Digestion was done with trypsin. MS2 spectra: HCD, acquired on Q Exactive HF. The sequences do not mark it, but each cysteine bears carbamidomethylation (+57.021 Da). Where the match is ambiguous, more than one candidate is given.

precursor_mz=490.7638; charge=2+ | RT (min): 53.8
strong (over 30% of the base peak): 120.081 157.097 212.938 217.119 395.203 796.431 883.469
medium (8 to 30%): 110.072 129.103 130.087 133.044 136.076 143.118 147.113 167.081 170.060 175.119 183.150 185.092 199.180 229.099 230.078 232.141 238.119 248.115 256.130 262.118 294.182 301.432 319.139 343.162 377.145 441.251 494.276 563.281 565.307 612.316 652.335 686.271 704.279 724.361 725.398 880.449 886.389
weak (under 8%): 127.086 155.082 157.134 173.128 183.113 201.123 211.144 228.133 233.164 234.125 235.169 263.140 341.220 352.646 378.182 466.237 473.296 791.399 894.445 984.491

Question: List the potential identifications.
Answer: PSAIGNFFK
ID confidence: firm

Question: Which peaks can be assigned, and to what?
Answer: 120.081 [imm. F], 129.103 [y1-18], 130.087 [y1-17], 147.113 [y1], 157.097 [a2], 167.081 [b2-18], 185.092 [b2], 228.133 [a3], 234.125 [NF-28 internal], 238.119 [b3-18], 256.130 [b3], 262.118 [NF internal], 294.182 [y2], 319.139 [GNF internal], 441.251 [y3], 612.316 [y5], 725.398 [y6], 796.431 [y7], 883.469 [y8]

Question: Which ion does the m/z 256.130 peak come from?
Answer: The annotation at m/z 256.130 is b3, which stands for the first 3 residues (PSA), charge 1+.

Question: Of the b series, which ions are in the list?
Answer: b2 and b3.

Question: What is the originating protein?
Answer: Protein RER1 (rer1, Q6PE45), residues 15 to 23.

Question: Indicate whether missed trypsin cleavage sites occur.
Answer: No missed cleavages.